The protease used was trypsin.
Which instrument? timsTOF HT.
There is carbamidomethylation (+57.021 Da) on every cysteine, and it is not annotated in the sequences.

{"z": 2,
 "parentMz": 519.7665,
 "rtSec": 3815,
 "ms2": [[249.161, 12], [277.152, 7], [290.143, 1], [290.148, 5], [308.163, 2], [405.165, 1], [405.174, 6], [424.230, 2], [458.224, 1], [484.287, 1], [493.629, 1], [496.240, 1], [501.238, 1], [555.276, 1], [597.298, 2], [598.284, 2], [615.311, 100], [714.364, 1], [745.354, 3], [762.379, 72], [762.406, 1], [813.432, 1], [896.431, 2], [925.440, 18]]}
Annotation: 290.15 is y2; 405.17 is y3; 615.31 is y5; 308.16 is y5++; 762.38 is y6; 925.44 is y7; 277.15 is b2; 424.23 is b3; 501.24 is y4-NH3; 597.30 is y5-H2O; 598.28 is y5-NH3; 745.35 is y6-NH3; 249.16 is a2
What it could be:
1. IYFPIDDR | 99%
Elemental formula: C49H71N11O14
Precursor error: +0.2 ppm
Explained intensity: 95%
Cleavages seen: 5 of 7
Precursor neutral mass: 1037.518 Da
Termini: one end was not made by the enzyme